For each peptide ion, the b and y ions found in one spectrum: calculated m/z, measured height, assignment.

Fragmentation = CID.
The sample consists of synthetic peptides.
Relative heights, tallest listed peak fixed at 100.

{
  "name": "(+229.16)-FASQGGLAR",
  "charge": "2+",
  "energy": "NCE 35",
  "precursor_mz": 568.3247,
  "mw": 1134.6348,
  "mz": [175.1190, 246.1561, 359.2401, 377.2386, 380.2090, 416.2616, 448.2757, 473.2831, 535.3077, 601.3416, 663.3663, 688.3737, 720.3878, 759.4108, 777.4092, 890.4933, 961.5305],
  "intensity": [21, 4, 2, 50, 9, 5, 40, 18, 19, 11, 22, 43, 15, 100, 85, 79, 75],
  "ion": ["y1", "y2", "y3", "b1", "y8^2", "y4", "b2", "y5", "b3", "y6", "b4", "y7", "b5", "y8", "b6", "b7", "b8"]
}

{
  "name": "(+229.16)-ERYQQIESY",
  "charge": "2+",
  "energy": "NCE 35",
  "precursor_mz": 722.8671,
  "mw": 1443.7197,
  "mz": [269.1132, 359.2128, 403.7216, 467.7508, 515.3139, 524.2928, 588.8141, 632.3302, 678.3773, 806.4358, 934.4944, 1047.5785, 1086.5215, 1176.6211],
  "intensity": [3, 2, 2, 15, 3, 17, 100, 44, 2, 5, 6, 8, 4, 6],
  "ion": ["y2", "b1", "b4^2", "b5^2", "b2", "b6^2", "b7^2", "b8^2", "b3", "b4", "b5", "b6", "y8", "b7"]
}

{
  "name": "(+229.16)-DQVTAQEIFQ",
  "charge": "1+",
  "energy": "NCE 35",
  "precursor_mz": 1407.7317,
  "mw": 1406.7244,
  "mz": [473.2557, 572.3242, 673.3718, 744.4089, 872.4675, 1001.5101, 1063.5419, 1114.5941, 1261.6626],
  "intensity": [14, 23, 24, 33, 57, 100, 2, 93, 70],
  "ion": ["b2", "b3", "b4", "b5", "b6", "b7", "y9", "b8", "b9"]
}

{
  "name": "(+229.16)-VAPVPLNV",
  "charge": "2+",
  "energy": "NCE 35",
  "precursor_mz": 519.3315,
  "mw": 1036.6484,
  "mz": [232.1292, 400.2757, 442.2660, 497.3285, 596.3969, 638.3872, 806.5338],
  "intensity": [7, 3, 70, 4, 100, 2, 16],
  "ion": ["y2", "b2", "y4", "b3", "b4", "y6", "b6"]
}

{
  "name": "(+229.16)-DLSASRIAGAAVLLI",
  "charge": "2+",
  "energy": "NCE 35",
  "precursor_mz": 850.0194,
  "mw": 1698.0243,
  "mz": [345.1971, 458.2812, 542.3478, 545.3132, 577.8664, 586.3353, 616.3503, 621.8538, 671.3880, 703.3824, 727.9301, 784.4721, 1043.6046, 1083.6885, 1154.7256, 1171.6632, 1241.7576, 1242.7003, 1341.7688, 1354.8417, 1454.8528],
  "intensity": [3, 1, 3, 1, 3, 4, 1, 23, 52, 2, 100, 72, 2, 1, 1, 2, 2, 4, 5, 3, 3],
  "ion": ["b1", "b2", "y11^2", "b3", "y12^2", "b10^2", "b4", "b11^2", "b12^2", "b5", "b13^2", "b14^2", "b8", "y11", "y12", "b10", "y13", "b11", "b12", "y14", "b13"]
}

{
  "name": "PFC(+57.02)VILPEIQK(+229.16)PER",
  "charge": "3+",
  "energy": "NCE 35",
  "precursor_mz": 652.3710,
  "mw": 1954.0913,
  "mz": [245.1284, 401.2143, 405.1591, 500.3111, 504.2275, 564.8323, 613.3588, 617.3116, 669.9008, 726.4428, 730.3956, 758.4722, 775.9770, 777.9494, 826.4758, 855.9923, 890.9971, 929.5266, 1225.7102],
  "intensity": [7, 3, 14, 9, 11, 3, 75, 13, 46, 90, 12, 2, 53, 3, 1, 100, 4, 11, 2],
  "ion": ["b2", "y3", "b3", "y6^2", "b4", "y7^2", "y8^2", "b5", "y9^2", "y10^2", "b6", "y4", "y11^2", "b11^2", "b12^2", "y12^2", "b13^2", "y13^2", "y8"]
}

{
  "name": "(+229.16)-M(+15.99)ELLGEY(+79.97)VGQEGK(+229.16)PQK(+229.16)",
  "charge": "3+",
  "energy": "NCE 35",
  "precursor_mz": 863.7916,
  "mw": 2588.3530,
  "mz": [301.1972, 376.2757, 377.2056, 479.8261, 504.3343, 506.2482, 508.3369, 572.8582, 601.3871, 619.3323, 636.8875, 665.3982, 714.9324, 732.4163, 789.4378, 900.9685, 918.4804, 929.4792, 958.6450, 986.0212, 994.9938, 1015.6664, 1042.5634, 1043.5203, 1107.0846, 1107.5496, 1144.7090, 1161.5100, 1260.5785, 1317.6000, 1329.7891, 1445.6584, 1574.7010, 1631.7225],
  "intensity": [2, 28, 14, 10, 4, 12, 68, 18, 100, 14, 14, 16, 24, 28, 8, 4, 8, 70, 6, 44, 48, 10, 34, 10, 4, 14, 6, 6, 4, 4, 4, 2, 6, 2],
  "ion": ["y3^2", "y1", "b1", "y4^2", "y2", "b2", "y5^2", "y6^2", "y3", "b3", "y7^2", "y8^2", "y9^2", "b4", "b5", "y11^2", "b6", "y12^2", "y4", "y13^2", "b13^2", "y5", "y14^2", "b14^2", "y15^2", "b15^2", "y6", "b7", "b8", "b9", "y8", "b10", "b11", "b12"]
}

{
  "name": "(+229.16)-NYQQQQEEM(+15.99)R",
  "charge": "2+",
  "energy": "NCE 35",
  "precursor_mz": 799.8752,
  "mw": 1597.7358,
  "mz": [322.1544, 344.2131, 451.1969, 507.2765, 580.2396, 635.3350, 708.2981, 763.3936, 836.3567, 891.4522, 964.4153, 1019.5108, 1092.4739, 1148.5533, 1255.5372, 1277.5959, 1424.6313],
  "intensity": [26, 26, 20, 22, 9, 37, 9, 33, 11, 35, 13, 39, 24, 57, 17, 100, 13],
  "ion": ["y2", "b1", "y3", "b2", "y4", "b3", "y5", "b4", "y6", "b5", "y7", "b6", "y8", "b7", "y9", "b8", "b9"]
}

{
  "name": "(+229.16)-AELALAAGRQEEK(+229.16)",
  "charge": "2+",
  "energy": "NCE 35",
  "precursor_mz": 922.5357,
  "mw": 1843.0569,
  "mz": [301.2073, 376.2757, 430.2499, 488.2747, 505.3183, 541.8296, 543.3340, 559.3118, 605.8589, 614.3711, 615.8538, 634.3609, 651.3724, 670.3802, 707.9144, 727.4551, 734.9015, 762.4195, 772.4357, 798.4922, 869.5294, 926.5508, 975.5421, 1046.5792, 1082.6520, 1117.6163, 1210.7106, 1230.7003, 1301.7374, 1339.7532, 1414.8215, 1468.7958, 1543.8641],
  "intensity": [7, 32, 31, 1, 28, 7, 32, 2, 6, 62, 17, 12, 3, 5, 57, 58, 16, 21, 10, 50, 100, 4, 28, 36, 24, 51, 7, 38, 30, 40, 16, 49, 12],
  "ion": ["b1", "y1", "b2", "y6^2", "y2", "b9^2", "b3", "y8^2", "b10^2", "b4", "y9^2", "y3", "y10^2", "b11^2", "y11^2", "b5", "b12^2", "y4", "y12^2", "b6", "b7", "b8", "y6", "y7", "b9", "y8", "b10", "y9", "y10", "b11", "y11", "b12", "y12"]
}

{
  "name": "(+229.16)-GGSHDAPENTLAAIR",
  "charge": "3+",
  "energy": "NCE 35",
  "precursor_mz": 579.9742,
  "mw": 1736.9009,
  "mz": [175.1190, 284.6557, 288.2030, 342.1692, 344.2131, 359.2401, 377.6877, 426.2141, 430.2773, 431.2452, 490.7354, 492.7773, 528.2958, 543.3613, 547.7568, 568.3041, 598.2807, 644.4090, 654.8227, 683.3310, 690.3412, 697.8548, 726.3655, 754.3681, 758.4519, 782.4019, 887.4945, 984.5472, 1055.5844, 1170.6113],
  "intensity": [2, 13, 2, 100, 2, 5, 92, 9, 15, 10, 16, 98, 16, 11, 12, 24, 7, 8, 5, 17, 6, 1, 9, 53, 17, 3, 6, 49, 6, 2],
  "ion": ["y1", "b4^2", "y2", "b5^2", "b2", "y3", "b6^2", "b7^2", "y4", "b3", "b8^2", "y9^2", "y10^2", "y5", "b9^2", "b4", "b10^2", "y6", "b11^2", "b5", "b12^2", "y13^2", "y14^2", "b6", "y7", "b14^2", "y8", "y9", "y10", "y11"]
}

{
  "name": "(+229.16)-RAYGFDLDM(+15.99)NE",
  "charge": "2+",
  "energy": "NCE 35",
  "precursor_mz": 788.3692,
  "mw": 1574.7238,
  "mz": [262.1034, 386.2713, 409.1388, 457.3084, 470.2479, 524.1657, 526.7900, 584.3034, 620.3718, 637.2498, 657.8211, 677.3932, 714.8426, 752.2767, 824.4617, 939.4886, 956.3666, 1052.5726, 1167.5996],
  "intensity": [1, 2, 4, 2, 40, 1, 3, 100, 6, 7, 16, 2, 10, 4, 4, 36, 1, 4, 11],
  "ion": ["y2", "b1", "y3", "b2", "b6^2", "y4", "b7^2", "b8^2", "b3", "y5", "b9^2", "b4", "b10^2", "y6", "b5", "b6", "y8", "b7", "b8"]
}

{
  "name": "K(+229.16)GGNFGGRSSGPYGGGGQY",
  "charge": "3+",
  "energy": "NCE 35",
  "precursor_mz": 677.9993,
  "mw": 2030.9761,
  "mz": [310.1397, 367.1612, 395.7241, 424.1827, 481.2041, 502.2854, 538.2256, 545.8014, 586.3510, 589.3174, 617.8281, 621.7785, 650.2892, 666.3545, 701.2889, 723.8235, 733.4194, 747.8862, 776.3969, 780.8449, 790.4409, 798.3417, 804.9077, 809.3557, 833.4184, 855.3632, 861.9291, 925.9584, 942.3952, 1029.4272],
  "intensity": [1, 3, 1, 1, 3, 9, 8, 4, 2, 10, 100, 2, 6, 12, 1, 1, 3, 62, 12, 1, 1, 5, 20, 4, 19, 5, 22, 29, 2, 2],
  "ion": ["y2", "y3", "b6^2", "y4", "y5", "b8^2", "y6", "b9^2", "b4", "b10^2", "b11^2", "y13^2", "y14^2", "b12^2", "y7", "y15^2", "b5", "b13^2", "b14^2", "y16^2", "b6", "y8", "b15^2", "y17^2", "b16^2", "y9", "b17^2", "b18^2", "y10", "y11"]
}

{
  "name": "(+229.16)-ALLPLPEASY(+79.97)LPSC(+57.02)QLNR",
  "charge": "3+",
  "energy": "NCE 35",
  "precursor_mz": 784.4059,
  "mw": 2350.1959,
  "mz": [289.1619, 301.2073, 389.1872, 402.2459, 414.2914, 437.7136, 494.2556, 527.3754, 530.3045, 615.7705, 624.4282, 659.2865, 690.3351, 694.8051, 737.5123, 759.3264, 777.3672, 807.8527, 834.5651, 864.3948, 874.4200, 912.9211, 963.6076, 969.4632, 987.5040, 1026.0052, 1034.6448, 1121.6768, 1230.5337, 1317.5657, 1364.7064, 1477.7905],
  "intensity": [4, 2, 1, 5, 5, 21, 40, 14, 9, 4, 4, 12, 14, 11, 76, 11, 5, 32, 4, 3, 100, 4, 13, 2, 42, 5, 37, 4, 6, 4, 11, 8],
  "ion": ["y2", "b1", "y6^2", "y3", "b2", "y7^2", "y8^2", "b3", "y4", "y9^2", "b4", "y10^2", "y5", "y11^2", "b5", "y12^2", "y6", "y13^2", "b6", "y14^2", "y7", "y15^2", "b7", "y16^2", "y8", "y17^2", "b8", "b9", "y9", "y10", "b10", "b11"]
}